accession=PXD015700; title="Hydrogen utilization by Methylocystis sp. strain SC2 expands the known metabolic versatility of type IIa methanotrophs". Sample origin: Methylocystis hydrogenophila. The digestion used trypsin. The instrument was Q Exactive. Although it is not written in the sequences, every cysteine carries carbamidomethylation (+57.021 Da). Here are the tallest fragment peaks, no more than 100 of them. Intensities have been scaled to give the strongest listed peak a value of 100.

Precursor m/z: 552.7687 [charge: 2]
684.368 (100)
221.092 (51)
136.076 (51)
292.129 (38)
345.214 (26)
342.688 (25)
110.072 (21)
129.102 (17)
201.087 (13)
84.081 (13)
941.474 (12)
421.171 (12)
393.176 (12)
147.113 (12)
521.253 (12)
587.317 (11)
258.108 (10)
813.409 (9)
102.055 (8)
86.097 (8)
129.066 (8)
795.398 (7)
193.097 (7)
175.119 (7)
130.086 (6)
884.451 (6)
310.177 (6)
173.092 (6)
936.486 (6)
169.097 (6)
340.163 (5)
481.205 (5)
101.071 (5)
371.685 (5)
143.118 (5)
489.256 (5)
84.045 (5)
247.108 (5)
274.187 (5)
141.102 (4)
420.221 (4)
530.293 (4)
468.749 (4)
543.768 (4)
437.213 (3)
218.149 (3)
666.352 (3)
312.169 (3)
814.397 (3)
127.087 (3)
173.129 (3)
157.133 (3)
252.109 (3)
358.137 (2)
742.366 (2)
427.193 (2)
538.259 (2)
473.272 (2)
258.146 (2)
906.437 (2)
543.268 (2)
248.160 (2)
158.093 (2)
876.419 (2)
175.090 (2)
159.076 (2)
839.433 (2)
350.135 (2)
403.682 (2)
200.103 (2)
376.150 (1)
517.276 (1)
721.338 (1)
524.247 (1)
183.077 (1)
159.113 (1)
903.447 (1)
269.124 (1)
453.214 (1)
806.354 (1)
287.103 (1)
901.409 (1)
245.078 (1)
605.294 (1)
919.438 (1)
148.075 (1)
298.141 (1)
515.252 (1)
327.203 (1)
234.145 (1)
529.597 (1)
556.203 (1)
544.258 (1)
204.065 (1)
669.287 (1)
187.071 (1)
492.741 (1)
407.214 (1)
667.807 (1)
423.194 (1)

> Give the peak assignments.
* 684.368 = y(8)+
* 221.092 = b(2)+
* 136.076 = Imm-Y
* 292.129 = b(3)+
* 345.214 = y(3)+
* 342.688 = y(8)++
* 129.102 = y(1)-H2O+
* 201.087 = internal AE
* 84.081 = Imm-K-NH3
* 941.474 = y(11)+
* 421.171 = b(4)+
* 393.176 = a(4)+
* 147.113 = y(1)+
* 587.317 = y(7)+
* 258.108 = internal GAE
* 813.409 = y(9)+
* 102.055 = Imm-E
* 129.066 = internal GA
* 795.398 = y(9)-H2O+
* 193.097 = a(2)+
* 130.086 = y(1)-NH3+
* 884.451 = y(10)+
* 173.092 = internal AE-CO
* 169.097 = internal AP
* 340.163 = internal PGGGA
* 101.071 = internal GA-CO
* 84.045 = Imm-E-H2O
* 141.102 = internal AP-CO
* 530.293 = y(6)+
* 543.768 = precursor-H2O++
* 437.213 = internal PGGGAP
* 666.352 = y(8)-H2O+
* 473.272 = y(5)+
* 248.160 = y(2)+
* 183.077 = internal AE-H2O
* 269.124 = internal PGGG
* 298.141 = internal AEP
* 327.203 = y(3)-H2O+
* 544.258 = precursor-NH3++
* 407.214 = y(9)++

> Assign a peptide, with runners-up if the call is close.
YGAEPGGGAPTK 99%

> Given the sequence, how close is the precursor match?
theoretical_mz=552.7696; error=-1.7 ppm.

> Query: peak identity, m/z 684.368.
It is y(8)+ at m/z 684.368: the last 8 residues (PGGGAPTK), charge 1+.

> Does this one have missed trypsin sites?
None.